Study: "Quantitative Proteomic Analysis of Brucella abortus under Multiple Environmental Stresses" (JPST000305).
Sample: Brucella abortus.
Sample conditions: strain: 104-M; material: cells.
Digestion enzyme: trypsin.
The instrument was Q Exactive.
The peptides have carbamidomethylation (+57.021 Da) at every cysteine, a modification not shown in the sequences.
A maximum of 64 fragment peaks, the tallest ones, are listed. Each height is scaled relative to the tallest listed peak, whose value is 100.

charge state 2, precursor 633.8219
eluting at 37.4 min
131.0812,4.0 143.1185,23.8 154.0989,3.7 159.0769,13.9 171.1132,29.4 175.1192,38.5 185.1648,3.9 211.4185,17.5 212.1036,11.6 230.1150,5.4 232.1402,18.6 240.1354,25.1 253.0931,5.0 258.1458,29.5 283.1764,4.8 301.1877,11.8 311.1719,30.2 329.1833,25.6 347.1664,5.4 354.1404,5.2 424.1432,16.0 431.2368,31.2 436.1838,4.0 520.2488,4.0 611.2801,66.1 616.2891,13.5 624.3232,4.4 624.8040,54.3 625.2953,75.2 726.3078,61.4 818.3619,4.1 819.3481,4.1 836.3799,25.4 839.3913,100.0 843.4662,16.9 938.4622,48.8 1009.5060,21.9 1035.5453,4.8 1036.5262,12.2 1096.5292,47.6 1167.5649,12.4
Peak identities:
175.12 y1
611.28 y5
726.31 y6
839.39 y7
938.46 y8
1009.51 y9
1096.53 y10
1167.56 y11
171.11 b2
258.15 b3
329.18 b4
436.18 y3-NH3
240.14 b3-H2O
311.17 b4-H2O
143.12 a2
301.19 a4
131.08 internal AS-CO
159.08 internal AS
212.10 internal ASA-H2O
230.12 internal ASA
Assignment: VASAVLDGTYDR
Certainty: secure
Modifications: none
Chemical formula: C54H87N15O20
Matched intensity: 65%
Backbone bonds with an ion: 8 of 11
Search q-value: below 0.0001
Protein: D-erythrulose-4-phosphate isomerase (eryI, Q9ZB26)
Residues: 49-60
Taxon: Brucella abortus
Order not shown by the fragments: G8-D11